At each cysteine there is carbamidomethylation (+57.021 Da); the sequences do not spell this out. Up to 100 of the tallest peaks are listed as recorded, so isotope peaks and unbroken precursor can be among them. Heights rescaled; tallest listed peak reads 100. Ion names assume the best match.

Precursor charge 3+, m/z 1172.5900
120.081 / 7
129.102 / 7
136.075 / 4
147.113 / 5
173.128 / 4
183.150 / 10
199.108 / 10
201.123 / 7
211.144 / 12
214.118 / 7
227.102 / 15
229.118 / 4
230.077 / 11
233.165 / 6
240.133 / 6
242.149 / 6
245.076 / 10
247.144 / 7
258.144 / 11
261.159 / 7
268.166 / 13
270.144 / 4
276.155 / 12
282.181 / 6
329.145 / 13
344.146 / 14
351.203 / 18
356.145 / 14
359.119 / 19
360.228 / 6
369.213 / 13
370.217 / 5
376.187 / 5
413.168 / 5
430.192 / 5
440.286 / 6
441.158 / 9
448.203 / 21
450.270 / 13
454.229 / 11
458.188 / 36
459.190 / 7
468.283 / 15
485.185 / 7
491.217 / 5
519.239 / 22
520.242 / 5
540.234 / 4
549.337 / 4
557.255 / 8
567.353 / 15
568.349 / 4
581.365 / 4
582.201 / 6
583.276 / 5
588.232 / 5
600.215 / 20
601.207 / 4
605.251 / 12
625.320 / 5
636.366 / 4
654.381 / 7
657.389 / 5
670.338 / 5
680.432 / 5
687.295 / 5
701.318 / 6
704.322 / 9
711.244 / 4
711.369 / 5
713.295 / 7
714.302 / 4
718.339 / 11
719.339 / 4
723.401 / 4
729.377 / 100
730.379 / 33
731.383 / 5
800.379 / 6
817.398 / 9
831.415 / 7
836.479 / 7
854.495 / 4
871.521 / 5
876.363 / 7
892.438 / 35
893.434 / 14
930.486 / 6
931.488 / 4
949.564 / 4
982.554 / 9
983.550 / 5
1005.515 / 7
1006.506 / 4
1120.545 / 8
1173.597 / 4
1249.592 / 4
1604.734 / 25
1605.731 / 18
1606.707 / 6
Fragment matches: 120.081 [immonium F]; 129.102 [y1-H2O]; 136.075 [immonium Y]; 147.113 [y1]; 173.128 [internal-TV-CO]; 183.150 [internal-LP-CO]; 199.108 [internal-PE-CO]; 201.123 [internal-TV]; 211.144 [internal-LP]; 214.118 [b2]; 227.102 [internal-PE]; 229.118 [internal-EV]; 230.077 [internal-ND]; 233.165 [internal-FI-CO]; 242.149 [internal-LQ]; 245.076 [internal-DE]; 247.144 [internal-VF]; 258.144 [y2-H2O]; 261.159 [internal-FI]; 268.166 [internal-PLG]; 276.155 [y2]; 282.181 [internal-PLA]; 329.145 [b3]; 344.146 [internal-DEV]; 356.145 [internal-PEE]; 359.119 [internal-NDE]; 360.228 [internal-VFI]; 369.213 [internal-PLGT]; 370.217 [internal-PLGT iso1]; 376.187 [internal-EVF]; 430.192 [y4-H2O]; 441.158 [b4-NH3]; 448.203 [y4]; 454.229 [internal-PLAGD]; 458.188 [b4]; 459.190 [b4 iso1]; 468.283 [internal-PLGTV]; 485.185 [internal-PEEE]; 519.239 [y5]; 520.242 [y5 iso1]; 540.234 [b5-NH3]; 557.255 [b5]; 600.215 [internal-PEEED]; 687.295 [b6-NH3]; 704.322 [b6]; 711.369 [y7-H2O]; 713.295 [internal-PEEEDI]; 714.302 [internal-PEEEDI iso1]; 729.377 [y7]; 730.379 [y7 iso1]; 731.383 [y7 iso2]; 800.379 [b7-NH3]; 892.438 [y8]; 893.434 [y8 iso1]; 930.486 [b8]; 931.488 [b8 iso1]; 1005.515 [y9]; 1120.545 [y10]; 1249.592 [y11]; 1604.734 [y14]; 1605.731 [y14 iso1]
Call: VNDEVFILPLGTVVSSLQPEEEDIYPLAGDEK (confident)
Mods: none | Chemical formula: C158H247N35O55 | Calculated mass: 3514.7607 Da | Error: -3.6 ppm | Bond coverage: 16 of 31 | Taxon: Proteus mirabilis | Order not shown by the fragments: V1-N2, P9-Q18, P19-E21, P26-L27, G29-D30

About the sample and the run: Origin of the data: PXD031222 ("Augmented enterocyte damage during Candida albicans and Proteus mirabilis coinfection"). Species listed for the study: Candida albicans and Proteus mirabilis HI4320. The sample: strain: HI4320; medium: KBM cell culture medium; treatment: none (unconditioned medium); time: 5 h. Peptides were generated by digestion with trypsin. Spectra from Q Exactive HF.